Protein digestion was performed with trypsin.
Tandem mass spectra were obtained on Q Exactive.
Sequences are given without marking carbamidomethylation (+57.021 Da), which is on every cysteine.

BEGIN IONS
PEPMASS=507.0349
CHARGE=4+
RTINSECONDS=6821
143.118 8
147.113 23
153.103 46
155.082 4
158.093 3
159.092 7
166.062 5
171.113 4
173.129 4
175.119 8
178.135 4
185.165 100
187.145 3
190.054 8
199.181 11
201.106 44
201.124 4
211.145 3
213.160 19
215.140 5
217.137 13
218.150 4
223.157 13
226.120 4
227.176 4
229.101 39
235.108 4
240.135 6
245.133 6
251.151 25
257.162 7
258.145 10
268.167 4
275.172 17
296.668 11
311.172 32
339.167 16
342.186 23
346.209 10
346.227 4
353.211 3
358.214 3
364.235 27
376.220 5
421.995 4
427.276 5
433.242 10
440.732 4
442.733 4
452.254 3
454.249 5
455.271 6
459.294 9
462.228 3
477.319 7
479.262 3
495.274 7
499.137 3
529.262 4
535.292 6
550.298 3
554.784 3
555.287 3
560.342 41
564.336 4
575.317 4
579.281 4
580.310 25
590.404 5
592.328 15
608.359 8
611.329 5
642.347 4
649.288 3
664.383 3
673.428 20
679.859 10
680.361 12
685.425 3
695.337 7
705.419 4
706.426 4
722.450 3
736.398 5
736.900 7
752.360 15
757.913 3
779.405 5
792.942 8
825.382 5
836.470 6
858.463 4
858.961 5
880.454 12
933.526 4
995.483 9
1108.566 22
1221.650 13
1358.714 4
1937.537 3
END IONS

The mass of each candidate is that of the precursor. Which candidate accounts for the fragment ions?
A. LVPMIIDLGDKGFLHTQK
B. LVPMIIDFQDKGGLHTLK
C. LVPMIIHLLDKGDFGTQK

Choice C (LVPMIIHLLDKGDFGTQK). b and y ions matched: 9 for A, 7 for B and 20 for C.

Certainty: 99%
Assigned peaks: 147.11: y1, 275.17: y2, 376.22: y3, 433.24: y4, 580.31: y5, 695.34: y6, 752.36: y7, 880.45: y8, 440.73: y8++, 995.48: y9, 1108.57: y10, 554.78: y10++, 1221.65: y11, 611.33: y11++, 1358.71: y12, 679.86: y12++, 736.40: y13++, 792.94: y14++, 858.46: y15++, 213.16: b2, 257.16: y2-H2O, 258.15: y2-NH3, 339.17: y6-H2O++, 564.34: b10-H2O++, 185.17: a2, 342.19: PMI internal, 358.21: MII internal, 364.24: IIH internal, 455.27: PMII internal, 477.32: IIHL internal, 479.26: HLLD internal, 495.27: MIIH internal, 592.33: PMIIH internal, 555.29: y10++ 13C, 680.36: y12++ 13C, 736.90: y13++ 13C, 858.96: y15++ 13C